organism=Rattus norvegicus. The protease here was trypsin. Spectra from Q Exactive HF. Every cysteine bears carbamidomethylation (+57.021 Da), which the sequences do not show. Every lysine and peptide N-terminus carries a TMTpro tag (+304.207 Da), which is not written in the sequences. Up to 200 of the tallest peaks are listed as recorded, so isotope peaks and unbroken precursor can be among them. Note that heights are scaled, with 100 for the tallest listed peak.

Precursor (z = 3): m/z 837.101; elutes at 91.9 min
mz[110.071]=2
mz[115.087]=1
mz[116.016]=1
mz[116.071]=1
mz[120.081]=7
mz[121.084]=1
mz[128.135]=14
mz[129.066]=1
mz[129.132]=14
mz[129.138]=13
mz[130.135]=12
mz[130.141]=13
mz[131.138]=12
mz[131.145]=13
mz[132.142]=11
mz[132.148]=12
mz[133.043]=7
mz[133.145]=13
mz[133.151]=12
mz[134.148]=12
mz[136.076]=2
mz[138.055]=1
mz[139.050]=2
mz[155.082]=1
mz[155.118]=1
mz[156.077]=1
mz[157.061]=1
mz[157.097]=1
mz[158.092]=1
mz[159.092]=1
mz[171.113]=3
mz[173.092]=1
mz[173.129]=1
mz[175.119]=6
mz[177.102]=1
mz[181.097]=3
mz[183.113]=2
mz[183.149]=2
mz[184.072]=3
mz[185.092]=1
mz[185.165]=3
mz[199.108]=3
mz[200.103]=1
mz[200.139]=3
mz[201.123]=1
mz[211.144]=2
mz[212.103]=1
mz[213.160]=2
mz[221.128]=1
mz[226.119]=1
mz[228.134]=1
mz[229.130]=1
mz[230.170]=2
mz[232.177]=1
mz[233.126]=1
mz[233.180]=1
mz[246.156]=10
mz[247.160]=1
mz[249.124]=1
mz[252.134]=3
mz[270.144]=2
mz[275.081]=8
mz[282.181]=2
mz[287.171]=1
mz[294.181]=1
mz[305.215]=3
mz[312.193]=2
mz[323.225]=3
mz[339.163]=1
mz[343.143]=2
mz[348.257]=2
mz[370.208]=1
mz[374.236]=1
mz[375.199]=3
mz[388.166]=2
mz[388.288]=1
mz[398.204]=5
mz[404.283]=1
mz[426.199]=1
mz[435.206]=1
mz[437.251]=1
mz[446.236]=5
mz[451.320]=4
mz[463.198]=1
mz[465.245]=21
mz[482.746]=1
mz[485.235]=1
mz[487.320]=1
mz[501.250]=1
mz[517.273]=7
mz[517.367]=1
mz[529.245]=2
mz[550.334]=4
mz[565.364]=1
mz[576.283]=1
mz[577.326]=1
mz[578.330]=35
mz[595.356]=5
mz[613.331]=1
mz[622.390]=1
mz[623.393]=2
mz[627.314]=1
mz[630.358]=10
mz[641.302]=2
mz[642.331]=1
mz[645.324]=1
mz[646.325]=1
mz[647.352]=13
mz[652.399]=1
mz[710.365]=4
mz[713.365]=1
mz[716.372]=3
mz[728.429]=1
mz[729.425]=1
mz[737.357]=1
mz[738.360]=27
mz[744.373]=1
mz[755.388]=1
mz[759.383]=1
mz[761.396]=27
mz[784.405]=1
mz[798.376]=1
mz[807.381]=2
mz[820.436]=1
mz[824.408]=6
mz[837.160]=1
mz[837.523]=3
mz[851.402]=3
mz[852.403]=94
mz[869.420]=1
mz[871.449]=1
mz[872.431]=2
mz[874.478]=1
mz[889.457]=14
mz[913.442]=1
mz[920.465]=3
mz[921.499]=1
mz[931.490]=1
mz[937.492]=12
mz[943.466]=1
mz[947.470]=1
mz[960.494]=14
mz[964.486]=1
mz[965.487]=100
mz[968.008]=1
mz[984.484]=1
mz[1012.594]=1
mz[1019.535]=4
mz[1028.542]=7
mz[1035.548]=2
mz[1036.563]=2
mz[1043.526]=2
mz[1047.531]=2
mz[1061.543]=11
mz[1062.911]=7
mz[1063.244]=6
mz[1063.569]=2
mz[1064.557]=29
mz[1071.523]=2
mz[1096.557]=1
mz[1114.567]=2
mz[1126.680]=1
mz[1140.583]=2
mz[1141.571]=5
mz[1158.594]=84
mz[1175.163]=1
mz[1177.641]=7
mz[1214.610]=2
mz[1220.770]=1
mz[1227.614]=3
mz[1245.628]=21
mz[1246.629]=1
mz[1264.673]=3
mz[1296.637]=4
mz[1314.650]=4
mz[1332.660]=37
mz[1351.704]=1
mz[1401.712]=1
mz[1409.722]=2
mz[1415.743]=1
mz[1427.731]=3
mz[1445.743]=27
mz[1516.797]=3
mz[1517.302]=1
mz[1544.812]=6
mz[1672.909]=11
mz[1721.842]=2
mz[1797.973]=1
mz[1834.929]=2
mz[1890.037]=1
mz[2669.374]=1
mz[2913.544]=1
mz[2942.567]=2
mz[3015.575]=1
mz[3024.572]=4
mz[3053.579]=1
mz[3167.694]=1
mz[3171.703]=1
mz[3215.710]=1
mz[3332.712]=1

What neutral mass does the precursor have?
From (m/z − 1.00728) × 3 we get 2508.281 Da.

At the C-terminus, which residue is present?
Residue: arginine (R).

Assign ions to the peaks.
175.119 y1; 246.156 y2; 375.199 y3; 446.236 y4; 517.273 y5; 630.358 y6; 761.396 y7; 889.457 y8; 960.494 y9; 1061.543 y10; 1158.594 y11; 1245.628 y12; 1332.660 y13; 1445.743 y14; 1544.812 y15; 465.245 b1; 578.330 b2; 738.360 b3; 852.403 b4; 965.487 b5; 1064.557 b6; 1177.641 b7; 1264.673 b8; 1351.704 b9; 158.092 y1-NH3; 229.130 y2-NH3; 613.331 y6-NH3; 744.373 y7-NH3; 871.449 y8-H2O; 872.431 y8-NH3; 943.466 y9-NH3; 1043.526 y10-H2O; 1140.583 y11-H2O; 1141.571 y11-NH3; 1227.614 y12-H2O; 1314.650 y13-H2O; 1427.731 y14-H2O; 947.470 b5-H2O; 1047.531 b6-NH3; 437.251 a1; 550.334 a2; 710.365 a3; 824.408 a4; 937.492 a5; 1036.563 a6; 155.082 TA-H2O internal; 157.097 SP-CO internal; 171.113 PT-CO internal; 173.092 TA internal; 173.129 LS-CO internal; 181.097 PT-H2O internal; 183.113 LS-H2O internal; 185.092 SP internal; 185.165 LV-CO internal; 199.108 PT internal; 200.103 AQ internal; 200.139 NL-CO internal; 201.123 LS internal; 213.160 LV internal; 228.134 NL internal; 252.134 PTA-H2O internal; 270.144 PTA internal; 275.081 CN internal; 388.166 LCN internal; 398.204 PTAQ internal; 501.250 LCNL internal; 529.245 PTAQM internal; 642.331 PTAQML internal; 133.043 imm. C(cam); 305.215 cleaved tag; 128.135 tag reporter; 129.132 tag reporter; 129.138 tag reporter; 130.135 tag reporter; 130.141 tag reporter; 131.138 tag reporter; 131.145 tag reporter; 132.142 tag reporter; 132.148 tag reporter; 133.145 tag reporter; 133.151 tag reporter; 134.148 tag reporter; 247.160 y2 M+1; 1246.629 y12 M+1

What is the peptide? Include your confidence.
CLCNLVLSSPTAQMLAAEAR
Confidence in the match: high, 99%
Alternatives: n/a

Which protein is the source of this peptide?
Chaperone Ric-8A (Ric8a, Q80ZG1), residues 120 to 139.